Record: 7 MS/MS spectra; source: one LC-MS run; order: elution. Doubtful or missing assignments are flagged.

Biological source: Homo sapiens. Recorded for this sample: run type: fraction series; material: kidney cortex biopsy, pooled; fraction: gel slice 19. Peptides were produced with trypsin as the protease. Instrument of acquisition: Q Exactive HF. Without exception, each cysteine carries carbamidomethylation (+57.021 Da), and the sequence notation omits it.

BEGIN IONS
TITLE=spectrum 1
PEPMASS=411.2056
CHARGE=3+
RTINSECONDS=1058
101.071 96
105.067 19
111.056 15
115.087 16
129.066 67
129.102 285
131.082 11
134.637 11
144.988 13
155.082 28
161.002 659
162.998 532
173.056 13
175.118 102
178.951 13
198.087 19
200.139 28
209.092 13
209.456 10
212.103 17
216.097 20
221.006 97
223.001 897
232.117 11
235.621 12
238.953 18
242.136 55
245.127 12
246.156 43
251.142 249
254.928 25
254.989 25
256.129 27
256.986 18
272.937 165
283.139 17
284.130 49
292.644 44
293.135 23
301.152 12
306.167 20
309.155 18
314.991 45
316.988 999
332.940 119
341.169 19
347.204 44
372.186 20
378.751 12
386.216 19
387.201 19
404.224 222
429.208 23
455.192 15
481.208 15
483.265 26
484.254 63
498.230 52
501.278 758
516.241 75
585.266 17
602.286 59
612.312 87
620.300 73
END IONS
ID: AKGN[+0.9840]GSSQPGTAR [98%]
Fragment ions:
- y(1), 175.118
- y(2), 246.156
- y(3), 347.204
- y(4), 404.224
- y(5), 501.278
- y(5)(2+), 251.142
- b(2), 200.139
- b(4), 372.186
- b(5), 429.208
- b(6), 516.241
- y(4)-H2O, 386.216
- y(4)-NH3, 387.201
- y(5)-H2O, 483.265
- y(5)-NH3, 484.254
- y(5)-H2O(2+), 242.136
- y(6)-NH3, 612.312
- y(6)-H2O(2+), 306.167
- b(6)-H2O, 498.230
- b(7)-H2O, 585.266
- b(7)-H2O(2+), 293.135
- int(PGT), 256.129
- int(QPG), 283.139
- int(KGN[+0.9840]), 301.152
- immonium Q, 101.071

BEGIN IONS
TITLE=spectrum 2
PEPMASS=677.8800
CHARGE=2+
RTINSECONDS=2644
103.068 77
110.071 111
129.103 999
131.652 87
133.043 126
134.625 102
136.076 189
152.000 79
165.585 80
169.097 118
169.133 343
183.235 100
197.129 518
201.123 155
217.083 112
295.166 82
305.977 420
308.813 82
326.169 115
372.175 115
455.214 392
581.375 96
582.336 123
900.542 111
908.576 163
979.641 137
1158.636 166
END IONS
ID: [+26.0157]-VAEELALEQAKK [35%]; something else [65%]
Fragment ions:
- y(8), 900.542
- y(10), 1158.636
- b(2), 197.129
- b(3), 326.169
- b(4), 455.214
- y(1)-H2O, 129.103
- a(2), 169.133
- int(EEL), 372.175

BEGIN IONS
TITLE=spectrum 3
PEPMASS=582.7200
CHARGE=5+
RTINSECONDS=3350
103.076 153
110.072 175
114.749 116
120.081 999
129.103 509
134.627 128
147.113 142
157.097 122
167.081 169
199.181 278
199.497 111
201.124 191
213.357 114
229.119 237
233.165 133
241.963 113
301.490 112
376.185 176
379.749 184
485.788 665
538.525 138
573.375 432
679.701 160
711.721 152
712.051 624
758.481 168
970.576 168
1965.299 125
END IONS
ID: EVFLPSTPGLGMHVEVKDPDGKVVLSR with an M+3 precursor [60%]; something else [40%]
Fragment ions:
- y(5), 573.375
- y(7), 758.481
- y(7)(2+), 379.749
- y(9), 970.576
- y(9)(2+), 485.788
- y(20)(3+), 711.721
- b(2), 229.119
- b(3), 376.185
- a(2), 201.124
- immonium H, 110.072
- immonium F, 120.081
- y(20)(3+) 13C, 712.051

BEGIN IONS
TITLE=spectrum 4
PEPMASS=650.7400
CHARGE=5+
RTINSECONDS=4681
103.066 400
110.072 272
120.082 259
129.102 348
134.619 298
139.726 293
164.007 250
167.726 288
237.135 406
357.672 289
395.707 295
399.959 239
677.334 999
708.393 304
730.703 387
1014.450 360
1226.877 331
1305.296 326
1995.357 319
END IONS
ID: HVFGESDELIGQKVAHALAEGLGVIACIGEK with an M+2 precursor [50%]; HVFGESDELIGQ[+0.9840]KVAHALAEGLGVIACIGEK with an M+1 precursor [10%]; something else [40%]
Fragment ions, taking the likeliest candidate:
- y(6), 677.334
- y(7)(2+), 395.707
- b(2), 237.135
- b(9), 1014.450
- y(1)-H2O, 129.102
- immonium H, 110.072
- immonium F, 120.082

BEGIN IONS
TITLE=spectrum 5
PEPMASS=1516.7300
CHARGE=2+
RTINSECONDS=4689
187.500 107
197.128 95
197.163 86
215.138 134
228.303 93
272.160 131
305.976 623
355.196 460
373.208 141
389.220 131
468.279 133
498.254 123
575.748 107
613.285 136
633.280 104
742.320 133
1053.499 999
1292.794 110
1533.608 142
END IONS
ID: SALTIQFIQSYFVSDYDPTIEDSYTK with an M+1 precursor [55%]; something else [45%]
Fragment ions:
- y(4), 498.254
- y(5), 613.285
- y(6), 742.320
- y(9), 1053.499
- b(3), 272.160
- b(4), 373.208
- b(4)-H2O, 355.196
- b(5)-H2O, 468.279
- int(LT-H2O), 197.128
- int(LT), 215.138
- int(IQF), 389.220

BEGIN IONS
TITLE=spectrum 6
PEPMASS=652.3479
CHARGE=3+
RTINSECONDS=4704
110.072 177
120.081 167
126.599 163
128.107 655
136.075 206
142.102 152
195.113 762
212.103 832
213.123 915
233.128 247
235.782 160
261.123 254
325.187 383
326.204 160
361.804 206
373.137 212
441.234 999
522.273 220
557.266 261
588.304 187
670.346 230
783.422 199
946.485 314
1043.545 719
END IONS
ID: [+42.0106]-LGLDFPNLPYLIDGTHK [90%]
Fragment ions:
- y(5), 557.266
- y(6), 670.346
- y(7), 783.422
- y(8), 946.485
- y(9), 1043.545
- y(9)(2+), 522.273
- b(2), 213.123
- b(3), 326.204
- b(4), 441.234
- b(5), 588.304
- b(2)-H2O, 195.113
- a(1), 128.107
- int(PN), 212.103
- int(PY-CO), 233.128
- int(PY), 261.123
- int(PNL), 325.187
- immonium H, 110.072
- immonium F, 120.081
- immonium Y, 136.075

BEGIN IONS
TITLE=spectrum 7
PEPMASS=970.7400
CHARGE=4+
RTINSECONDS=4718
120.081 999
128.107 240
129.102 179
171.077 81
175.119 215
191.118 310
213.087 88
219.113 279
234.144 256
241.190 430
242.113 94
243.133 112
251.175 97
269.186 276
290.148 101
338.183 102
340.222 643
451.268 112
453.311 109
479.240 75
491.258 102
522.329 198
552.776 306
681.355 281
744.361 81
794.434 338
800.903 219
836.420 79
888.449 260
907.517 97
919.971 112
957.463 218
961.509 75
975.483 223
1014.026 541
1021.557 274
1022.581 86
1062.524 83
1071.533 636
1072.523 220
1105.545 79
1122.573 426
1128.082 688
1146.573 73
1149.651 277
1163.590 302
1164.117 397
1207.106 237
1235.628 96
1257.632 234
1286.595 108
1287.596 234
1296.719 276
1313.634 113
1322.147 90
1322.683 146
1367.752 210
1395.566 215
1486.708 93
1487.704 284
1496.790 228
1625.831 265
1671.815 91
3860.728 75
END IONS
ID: AFAEKNNLSFIETSALDSTNVEEAFKNILTEIYR with an M+2 precursor [99%]
Fragment ions:
- y(1), 175.119
- y(2), 338.183
- y(3), 451.268
- y(5), 681.355
- y(6), 794.434
- y(7), 907.517
- y(8), 1021.557
- y(9), 1149.651
- y(10), 1296.719
- y(11), 1367.752
- y(12), 1496.790
- y(13), 1625.831
- y(15)(2+), 919.971
- y(17)(2+), 1014.026
- y(18)(2+), 1071.533
- y(19)(2+), 1128.082
- y(20)(2+), 1163.590
- y(21)(2+), 1207.106
- y(22)(2+), 1257.632
- y(23)(2+), 1322.147
- b(2), 219.113
- b(3), 290.148
- b(8), 888.449
- b(9), 975.483
- b(11), 1235.628
- y(16)-H2O(2+), 961.509
- y(18)-H2O(2+), 1062.524
- y(23)-NH3(2+), 1313.634
- b(9)-H2O, 957.463
- b(9)-H2O(2+), 479.240
- b(10)-H2O(2+), 552.776
- a(2), 191.118
- int(IE), 243.133
- immonium F, 120.081